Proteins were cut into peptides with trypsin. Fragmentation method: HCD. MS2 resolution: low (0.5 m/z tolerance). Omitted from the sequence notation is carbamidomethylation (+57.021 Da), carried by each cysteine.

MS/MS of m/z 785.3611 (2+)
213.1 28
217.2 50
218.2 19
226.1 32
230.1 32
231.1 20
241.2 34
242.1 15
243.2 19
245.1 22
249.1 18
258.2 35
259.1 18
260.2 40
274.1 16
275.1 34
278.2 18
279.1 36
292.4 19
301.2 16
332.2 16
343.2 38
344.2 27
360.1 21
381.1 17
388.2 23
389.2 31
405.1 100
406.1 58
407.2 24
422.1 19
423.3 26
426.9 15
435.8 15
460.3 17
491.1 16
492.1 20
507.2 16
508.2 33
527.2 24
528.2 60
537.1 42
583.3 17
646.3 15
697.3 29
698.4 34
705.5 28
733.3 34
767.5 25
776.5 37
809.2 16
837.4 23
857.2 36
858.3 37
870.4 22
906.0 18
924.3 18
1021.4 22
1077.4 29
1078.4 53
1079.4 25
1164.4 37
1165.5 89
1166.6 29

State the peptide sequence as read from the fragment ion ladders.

Converting the precursor at m/z 785.3611 (2+) to neutral mass gives 1568.708 Da.

y ions, from the C-terminus, starting at water plus a proton (19.018):
y2 275.1: +256.1 = maybe K/Q + K/Q
y3 389.2: +114.1 = N
y4 460.3: +71.1 = A
y5 646.3: +186.0 = W
y6 733.3: +87.0 = S
y7 870.4: +137.1 = H
Step from the last y ion to MH+: 699.3 = an unassigned stretch

The b-ion series, read from the N-terminus, with a start of 1.007 (one proton):
b? 422.1: +421.1 = an unassigned stretch
b? 537.1: +115.0 = D
b? 837.4: +300.3 = a gap that fits H + Y, or N + W (order open)
b? 924.3: +86.9 = S

Across the two ladders, b 537.1 to the complement of y 870.4: 163.2 = Y

Putting the steps together: [421.1 Da]DYHSWAN[256.1 Da]. This is not a full sequence.

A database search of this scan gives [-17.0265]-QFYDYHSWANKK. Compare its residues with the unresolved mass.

421.1: [-17.0265]-QFY, 421.164 by calculation
256.1: KK, 256.190 by calculation
Total: 1568.705 Da calculated, 1568.708 Da from the precursor.

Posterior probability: 99%
Fragment annotation:
m/z 275.1: y2
m/z 389.2: y3
m/z 460.3: y4
m/z 646.3: y5
m/z 733.3: y6
m/z 870.4: y7
m/z 435.8: y7²⁺
m/z 422.1: b3
m/z 537.1: b4
m/z 837.4: b6
m/z 924.3: b7
m/z 241.2: b2-H2O
m/z 405.1: b3-NH3
m/z 776.5: p-H2O²⁺